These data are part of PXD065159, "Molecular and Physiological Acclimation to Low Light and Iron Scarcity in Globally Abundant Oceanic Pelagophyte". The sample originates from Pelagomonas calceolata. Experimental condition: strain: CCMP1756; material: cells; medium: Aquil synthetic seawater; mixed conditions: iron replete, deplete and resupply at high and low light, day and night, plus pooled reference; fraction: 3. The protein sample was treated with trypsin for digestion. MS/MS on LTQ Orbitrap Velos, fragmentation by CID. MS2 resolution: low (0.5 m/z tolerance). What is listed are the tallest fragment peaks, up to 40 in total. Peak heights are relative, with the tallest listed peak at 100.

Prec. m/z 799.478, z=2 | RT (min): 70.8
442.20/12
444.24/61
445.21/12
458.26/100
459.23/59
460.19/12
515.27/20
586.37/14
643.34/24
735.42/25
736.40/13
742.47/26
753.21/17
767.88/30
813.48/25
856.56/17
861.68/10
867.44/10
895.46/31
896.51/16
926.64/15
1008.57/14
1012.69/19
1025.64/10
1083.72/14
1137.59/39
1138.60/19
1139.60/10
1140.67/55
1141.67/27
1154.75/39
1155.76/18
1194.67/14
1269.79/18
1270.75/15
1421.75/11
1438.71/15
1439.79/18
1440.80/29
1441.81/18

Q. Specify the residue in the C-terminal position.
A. That is arginine (R).

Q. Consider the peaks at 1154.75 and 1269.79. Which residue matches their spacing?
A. Gap 115.04: aspartate (D), residue mass 115.03.

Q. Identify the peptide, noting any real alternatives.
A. {"(+229.16)-VDAAGVALVDGILR": 0.99}

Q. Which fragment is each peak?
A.
444.24	b(2)
445.21	b(2) iso1
458.26	y(4)
515.27	b(3)
586.37	b(4)
643.34	b(5)
742.47	b(6)
813.48	b(7)
856.56	y(8)
926.64	b(8)
1012.69	y(10)
1025.64	b(9)
1083.72	y(11)
1140.67	b(10)
1141.67	b(10) iso1
1154.75	y(12)
1155.76	y(12) iso1
1269.79	y(13)
1270.75	y(13) iso1

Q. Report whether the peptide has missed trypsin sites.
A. None were missed.

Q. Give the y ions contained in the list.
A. y4, y8, y10, y11, y12 and y13.

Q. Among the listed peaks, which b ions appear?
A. b2, b3, b4, b5, b6, b7, b8, b9 and b10.

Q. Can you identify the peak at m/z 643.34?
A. m/z: 643.34 | Ion: b(5) | Description: the first 5 residues (VDAAG), charge 1+